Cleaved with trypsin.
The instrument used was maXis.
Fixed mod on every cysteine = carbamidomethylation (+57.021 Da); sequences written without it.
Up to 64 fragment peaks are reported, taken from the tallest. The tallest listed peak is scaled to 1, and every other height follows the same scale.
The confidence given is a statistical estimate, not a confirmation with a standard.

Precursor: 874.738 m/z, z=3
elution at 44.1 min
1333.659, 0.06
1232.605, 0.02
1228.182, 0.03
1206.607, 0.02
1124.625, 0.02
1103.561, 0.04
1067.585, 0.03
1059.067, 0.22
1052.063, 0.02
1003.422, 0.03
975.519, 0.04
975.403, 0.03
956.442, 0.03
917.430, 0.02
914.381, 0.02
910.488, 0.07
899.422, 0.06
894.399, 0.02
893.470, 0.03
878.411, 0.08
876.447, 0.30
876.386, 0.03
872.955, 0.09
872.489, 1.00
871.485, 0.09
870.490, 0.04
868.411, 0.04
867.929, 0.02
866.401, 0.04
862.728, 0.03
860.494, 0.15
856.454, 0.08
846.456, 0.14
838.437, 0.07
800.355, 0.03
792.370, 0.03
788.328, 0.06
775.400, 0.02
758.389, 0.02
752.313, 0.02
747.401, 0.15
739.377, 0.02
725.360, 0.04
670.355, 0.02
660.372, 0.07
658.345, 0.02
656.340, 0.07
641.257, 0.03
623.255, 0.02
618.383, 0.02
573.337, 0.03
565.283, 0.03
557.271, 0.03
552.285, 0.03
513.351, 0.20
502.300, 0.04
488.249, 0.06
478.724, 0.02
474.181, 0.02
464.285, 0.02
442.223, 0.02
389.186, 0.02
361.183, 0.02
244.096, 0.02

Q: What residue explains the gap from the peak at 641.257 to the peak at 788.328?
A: A difference of 147.071 is observed; it matches phenylalanine (F), residue mass 147.068.

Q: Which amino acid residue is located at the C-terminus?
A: K (lysine).

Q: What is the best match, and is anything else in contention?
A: FTSSM(ox)AFGSATGQTEQDLSSANQLK
Conf.: 0.99

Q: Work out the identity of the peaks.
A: 502.300 -> y4+, 552.285 -> y10++, 573.337 -> y5+, 623.255 -> b6-H2O+, 641.257 -> b6+, 660.372 -> y6+, 747.401 -> y7+, 788.328 -> b7+, 860.494 -> y8+, 914.381 -> b9-H2O+, 975.519 -> y9+, 1003.422 -> b10+, 1103.561 -> y10+, 1232.605 -> y11+, 1333.659 -> y12+

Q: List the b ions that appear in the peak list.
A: b6, b7 and b10.

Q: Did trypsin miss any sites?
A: Zero.